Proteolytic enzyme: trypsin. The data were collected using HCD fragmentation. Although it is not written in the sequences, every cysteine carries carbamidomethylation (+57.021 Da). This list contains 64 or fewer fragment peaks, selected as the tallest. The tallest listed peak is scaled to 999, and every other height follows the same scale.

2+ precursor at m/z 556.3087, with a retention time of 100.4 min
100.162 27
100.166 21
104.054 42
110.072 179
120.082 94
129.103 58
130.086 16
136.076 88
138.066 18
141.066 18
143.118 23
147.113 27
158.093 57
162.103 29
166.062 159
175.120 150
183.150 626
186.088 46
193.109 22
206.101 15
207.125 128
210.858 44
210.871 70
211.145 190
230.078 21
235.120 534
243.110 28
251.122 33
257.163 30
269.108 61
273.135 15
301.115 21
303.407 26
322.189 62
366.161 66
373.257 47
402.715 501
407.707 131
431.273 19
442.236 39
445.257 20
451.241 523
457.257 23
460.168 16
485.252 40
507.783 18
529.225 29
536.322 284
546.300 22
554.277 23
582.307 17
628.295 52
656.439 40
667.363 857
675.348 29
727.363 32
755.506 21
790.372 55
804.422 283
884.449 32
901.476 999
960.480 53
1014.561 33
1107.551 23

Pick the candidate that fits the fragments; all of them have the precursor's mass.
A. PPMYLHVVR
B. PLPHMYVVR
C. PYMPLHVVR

B; PLPHMYVVR. Matches among the b and y ions: 4 for A, 12 for B and 4 for C.

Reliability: confident, 99%
Identified fragments: [(175.120, "y1"), (373.257, "y3"), (536.322, "y4"), (667.363, "y5"), (804.422, "y6"), (402.715, "y6^2"), (901.476, "y7"), (451.241, "y7^2"), (1014.561, "y8"), (507.783, "y8^2"), (211.145, "b2"), (445.257, "b4"), (158.093, "y1-17"), (257.163, "y2-17"), (884.449, "y7-17"), (183.150, "a2"), (207.125, "internal PH-28"), (235.120, "internal PH"), (269.108, "internal HM"), (366.161, "internal PHM"), (529.225, "internal PHMY"), (628.295, "internal PHMYV"), (727.363, "internal PHMYVV"), (104.054, "imm M"), (110.072, "imm H"), (136.076, "imm Y")]